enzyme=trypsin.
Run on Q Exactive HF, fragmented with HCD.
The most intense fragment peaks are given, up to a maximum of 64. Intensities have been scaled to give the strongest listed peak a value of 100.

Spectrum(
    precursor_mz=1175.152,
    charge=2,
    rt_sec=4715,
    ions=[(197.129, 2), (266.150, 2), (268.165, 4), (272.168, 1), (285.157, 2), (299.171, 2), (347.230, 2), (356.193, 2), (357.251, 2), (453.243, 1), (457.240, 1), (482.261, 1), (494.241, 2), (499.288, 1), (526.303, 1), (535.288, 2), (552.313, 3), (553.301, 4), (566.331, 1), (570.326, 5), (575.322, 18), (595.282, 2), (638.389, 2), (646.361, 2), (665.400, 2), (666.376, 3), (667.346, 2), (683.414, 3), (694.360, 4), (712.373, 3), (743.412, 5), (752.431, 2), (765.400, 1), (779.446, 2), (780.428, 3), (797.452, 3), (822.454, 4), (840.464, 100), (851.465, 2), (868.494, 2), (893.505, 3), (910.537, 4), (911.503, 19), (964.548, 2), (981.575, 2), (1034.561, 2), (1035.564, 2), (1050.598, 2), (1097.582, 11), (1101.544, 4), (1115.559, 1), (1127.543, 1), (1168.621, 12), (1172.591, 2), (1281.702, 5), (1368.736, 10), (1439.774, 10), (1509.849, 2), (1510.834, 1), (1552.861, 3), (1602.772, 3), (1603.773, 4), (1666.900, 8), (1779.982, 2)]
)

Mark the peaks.
347.230 [y3] | 575.322 [y5] | 646.361 [y6] | 743.412 [y7] | 840.464 [y8] | 911.503 [y9] | 1097.582 [y10] | 1168.621 [y11] | 1281.702 [y12] | 1368.736 [y13] | 1439.774 [y14] | 1552.861 [y15] | 1666.900 [y16] | 1779.982 [y17] | 499.288 [b5] | 570.326 [b6] | 683.414 [b7] | 797.452 [b8] | 910.537 [b9] | 981.575 [b10] | 1509.849 [b15] | 822.454 [y8-H2O] | 197.129 [b2-H2O] | 268.165 [b3-H2O] | 482.261 [b5-NH3] | 552.313 [b6-H2O] | 553.301 [b6-NH3] | 665.400 [b7-H2O] | 779.446 [b8-H2O] | 780.428 [b8-NH3] | 893.505 [b9-NH3] | 964.548 [b10-NH3] | 1050.598 [b11-H2O] | 266.150 [APP internal] | 285.157 [AVN internal] | 299.171 [NAI internal] | 356.193 [AVNA internal] | 494.241 [PPAPM internal]

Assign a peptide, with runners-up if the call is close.
1. LTAVNAINLASLAWAPPAPMTVK: 0.99

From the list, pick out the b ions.
b5, b6, b7, b8, b9, b10 and b15.

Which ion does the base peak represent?
You are looking at y8 at m/z 840.464, which corresponds to the last 8 residues (PPAPMTVK), charge 1+.

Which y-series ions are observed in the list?
y3, y5, y6, y7, y8, y9, y10, y11, y12, y13, y14, y15, y16 and y17.

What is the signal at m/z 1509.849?
Assignment for m/z 1509.849: b15, i.e. the first 15 residues (LTAVNAINLASLAWA), charge 1+.